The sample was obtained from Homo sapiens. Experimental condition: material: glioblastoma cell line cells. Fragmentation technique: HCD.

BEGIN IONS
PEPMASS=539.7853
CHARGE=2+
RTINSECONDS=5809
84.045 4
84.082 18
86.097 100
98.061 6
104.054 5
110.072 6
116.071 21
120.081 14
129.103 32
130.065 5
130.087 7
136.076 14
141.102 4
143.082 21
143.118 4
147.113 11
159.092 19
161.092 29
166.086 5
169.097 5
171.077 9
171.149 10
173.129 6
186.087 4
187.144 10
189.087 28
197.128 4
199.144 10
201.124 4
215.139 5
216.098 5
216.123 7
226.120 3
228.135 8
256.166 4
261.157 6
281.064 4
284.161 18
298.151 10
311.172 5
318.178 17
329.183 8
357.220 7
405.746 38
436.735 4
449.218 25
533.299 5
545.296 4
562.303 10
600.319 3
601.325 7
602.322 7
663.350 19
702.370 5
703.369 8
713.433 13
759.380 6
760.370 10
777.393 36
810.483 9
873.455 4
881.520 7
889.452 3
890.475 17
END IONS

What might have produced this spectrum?
STINTIMGNK (high)

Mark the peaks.
84.082 immonium K-NH3 | 86.097 immonium L/I | 104.054 immonium M | 129.103 y1-H2O | 130.087 y1-NH3 | 147.113 y1 | 161.092 a2 | 171.077 b2-H2O | 187.144 int. TI-CO | 189.087 b2 | 197.128 int. TI-H2O | 215.139 int. TI | 216.098 int. NT | 228.135 int. IN | 261.157 y2 | 284.161 b3-H2O | 311.172 int. TIN-H2O | 318.178 y3 | 329.183 int. TIN | 436.735 y8-H2O++ | 449.218 y4 | 562.303 y5 | 663.350 y6 | 759.380 y7-H2O | 760.370 y7-NH3 | 777.393 y7 | 873.455 y8-NH3 | 890.475 y8

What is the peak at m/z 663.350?
The peak at m/z 663.350 is assigned to y6, which represents the last 6 residues (TIMGNK), charge 1+.